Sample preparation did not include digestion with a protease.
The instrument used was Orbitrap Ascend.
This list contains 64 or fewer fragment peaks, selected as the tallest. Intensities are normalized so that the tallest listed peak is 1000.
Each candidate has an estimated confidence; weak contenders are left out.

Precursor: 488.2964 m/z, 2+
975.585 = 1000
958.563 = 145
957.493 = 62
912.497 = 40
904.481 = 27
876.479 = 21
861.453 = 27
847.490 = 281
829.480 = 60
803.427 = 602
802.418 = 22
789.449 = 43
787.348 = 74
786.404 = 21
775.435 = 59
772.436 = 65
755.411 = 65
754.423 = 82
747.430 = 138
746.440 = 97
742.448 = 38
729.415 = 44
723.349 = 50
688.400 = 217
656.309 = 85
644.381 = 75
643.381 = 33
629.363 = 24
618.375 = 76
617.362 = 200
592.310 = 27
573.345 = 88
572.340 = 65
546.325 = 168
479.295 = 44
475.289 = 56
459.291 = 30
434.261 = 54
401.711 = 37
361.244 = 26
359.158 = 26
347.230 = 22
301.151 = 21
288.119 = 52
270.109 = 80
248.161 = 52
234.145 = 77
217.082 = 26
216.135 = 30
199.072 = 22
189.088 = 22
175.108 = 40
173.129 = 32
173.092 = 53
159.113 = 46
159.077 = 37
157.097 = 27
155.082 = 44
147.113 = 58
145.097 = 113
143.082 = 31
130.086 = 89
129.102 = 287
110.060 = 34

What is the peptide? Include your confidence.
* KTQAISISK (99%)

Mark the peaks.
147.113,y1
234.145,y2
347.230,y3
434.261,y4
746.440,y7
847.490,y8
629.363,b6
742.448,b7
829.480,b8
129.102,y1-H2O
130.086,y1-NH3
216.135,y2-H2O
729.415,y7-NH3
479.295,precursor-H2O++
975.585,precursor
Probably co-isolated: ATDAAANLTK [z=2] - b2 173.092, y2 248.161, b3 288.119, b4 359.158, y3 361.244, y4 475.289, y5 546.325, y6 617.362, y7 688.400, y8 803.427